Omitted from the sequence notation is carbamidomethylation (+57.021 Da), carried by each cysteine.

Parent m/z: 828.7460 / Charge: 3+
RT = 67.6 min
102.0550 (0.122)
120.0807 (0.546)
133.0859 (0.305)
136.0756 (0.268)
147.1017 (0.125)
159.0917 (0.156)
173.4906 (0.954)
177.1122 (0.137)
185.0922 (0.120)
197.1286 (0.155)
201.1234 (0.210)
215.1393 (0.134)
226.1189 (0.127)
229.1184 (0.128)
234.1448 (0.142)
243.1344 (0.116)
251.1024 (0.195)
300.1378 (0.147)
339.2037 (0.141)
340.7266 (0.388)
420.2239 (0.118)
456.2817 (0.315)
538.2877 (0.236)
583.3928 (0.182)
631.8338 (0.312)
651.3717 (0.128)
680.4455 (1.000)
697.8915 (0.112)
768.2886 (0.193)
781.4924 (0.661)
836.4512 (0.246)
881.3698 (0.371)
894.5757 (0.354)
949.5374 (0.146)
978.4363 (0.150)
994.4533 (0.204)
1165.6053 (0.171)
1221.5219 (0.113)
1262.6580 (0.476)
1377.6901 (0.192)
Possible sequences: {"LDM[+15.9949]NYDLLLDPSEINAIYLDK": "99%"}
Modified residues: oxidation on M3; Theoretical neutral mass: 2483.2142 Da; Protein match: Testican-1 (SPOCK1, Q08629); Location: 256-276; Observed mass: 2483.216 Da; Stretches of unproven order: L1-D2, M3-D6, S12-E13, N15-A16, Y18-K21
Peak annotations:
| m/z | ion |
|---|---|
| 1262.6580 | y11 |
| 881.3698 | b7 |
| 631.8338 | y11^2 |
| 136.0756 | imm Y |
| 836.4512 | y7 |
| 538.2877 | y4 |
| 201.1234 | a2 |
| 994.4533 | b8 |
| 768.2886 | b6 |
| 1377.6901 | y12 |
| 1165.6053 | y10 |
| 949.5374 | y8 |
| 229.1184 | b2 |
| 651.3717 | y5 |
| 102.0550 | imm E |

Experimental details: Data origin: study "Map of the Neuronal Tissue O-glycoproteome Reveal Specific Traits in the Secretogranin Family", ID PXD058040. The sample material stems from Homo sapiens. Recorded for this sample: strain: SH-SY5Y; material: conditioned culture medium (secretome); genotype: wild type; medium: serum-free RPMI. The protease used was trypsin. Run on Orbitrap Fusion, fragmented with HCD.